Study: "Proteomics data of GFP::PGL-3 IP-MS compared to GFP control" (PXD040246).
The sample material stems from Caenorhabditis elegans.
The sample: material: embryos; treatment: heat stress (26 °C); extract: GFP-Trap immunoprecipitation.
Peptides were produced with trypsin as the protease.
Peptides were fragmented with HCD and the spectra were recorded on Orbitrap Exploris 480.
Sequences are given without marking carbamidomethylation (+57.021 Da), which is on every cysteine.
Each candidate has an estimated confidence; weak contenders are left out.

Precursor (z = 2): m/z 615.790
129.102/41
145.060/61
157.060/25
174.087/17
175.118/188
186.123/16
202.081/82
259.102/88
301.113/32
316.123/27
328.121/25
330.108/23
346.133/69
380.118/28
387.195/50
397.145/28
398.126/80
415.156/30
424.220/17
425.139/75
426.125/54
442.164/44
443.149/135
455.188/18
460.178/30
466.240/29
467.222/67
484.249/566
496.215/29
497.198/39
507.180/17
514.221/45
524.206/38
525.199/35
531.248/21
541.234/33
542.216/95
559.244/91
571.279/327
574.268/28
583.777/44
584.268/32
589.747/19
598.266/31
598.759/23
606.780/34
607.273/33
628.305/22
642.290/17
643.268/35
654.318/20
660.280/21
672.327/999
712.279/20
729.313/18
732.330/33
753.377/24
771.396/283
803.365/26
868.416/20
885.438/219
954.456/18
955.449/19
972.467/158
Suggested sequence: SGNSNVTSPPDR
Confidence in the match: firm
PTMs: none
Share of listed intensity explained: 80%
Bonds covered: 9 of 11
Organism: Caenorhabditis elegans
Annotated peaks: 145.060: b2, 174.087: internal NS-28, 175.118: y1, 202.081: internal NS, 259.102: b3, 316.123: internal NSN, 328.121: b4-18, 346.133: b4, 387.195: y3, 442.164: b5-18, 443.149: b5-17, 460.178: b5, 466.240: y4-18, 467.222: y4-17, 484.249: y4, 531.248: a6, 541.234: b6-18, 542.216: b6-17, 559.244: b6, 571.279: y5, 606.780: precursor-18^2, 607.273: precursor-17^2, 643.268: b7-17, 654.318: y6-18, 672.327: y6, 729.313: b8-18, 753.377: y7-18, 771.396: y7, 868.416: y8-17, 885.438: y8, 954.456: y9-18, 955.449: y9-17, 972.467: y9